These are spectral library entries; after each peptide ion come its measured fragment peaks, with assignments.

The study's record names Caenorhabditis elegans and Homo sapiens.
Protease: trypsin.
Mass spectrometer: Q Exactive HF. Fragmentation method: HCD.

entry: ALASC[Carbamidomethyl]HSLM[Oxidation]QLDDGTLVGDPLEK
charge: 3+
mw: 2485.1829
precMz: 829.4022
peak_list:
  486.291: 999  # y4
  658.341: 384  # y6
  757.409: 382  # y7
  185.128: 335  # b2
  303.653: 252
  175.118: 211
  1290.708: 209
  870.488: 164  # y8
  987.441: 160  # b9
  211.144: 159  # internal PL
  276.155: 146  # y2
  183.149: 141  # internal PL-CO
  1115.491: 131  # b10
  258.145: 115  # y2-H2O
  340.186: 109  # internal PLE
  840.404: 109  # b8
  215.138: 99  # internal TL
  1143.581: 98  # y11
  185.091: 98
  1028.554: 97  # y10
  1258.615: 90  # y12
  197.128: 85  # internal TL-H2O
  201.122: 82  # internal SL
  1295.654: 81
  1116.521: 80
  325.186: 77  # b4-H2O
  187.144: 74  # internal TL-CO
  280.166: 74
  811.422: 73
  235.119: 72
  686.415: 72
  822.382: 70  # b8-H2O
  931.369: 69
  212.103: 68
  254.148: 66
  501.250: 66
  369.216: 66
  217.135: 65
  256.166: 64  # b3
  468.281: 63  # y4-H2O
  727.311: 62  # b7
  362.135: 61
  957.483: 60
  248.159: 59
  243.093: 58
  799.852: 57  # b15-H2O++
  1096.543: 55
  214.155: 54
  213.160: 54  # internal LV
  298.176: 53
  558.258: 52  # b10++
  216.102: 51
  726.336: 51
  474.241: 51
  227.176: 50
  696.843: 49
  199.180: 48
  529.252: 47
  567.266: 47
  434.256: 47
  801.432: 46
Assignment confidence: 0.99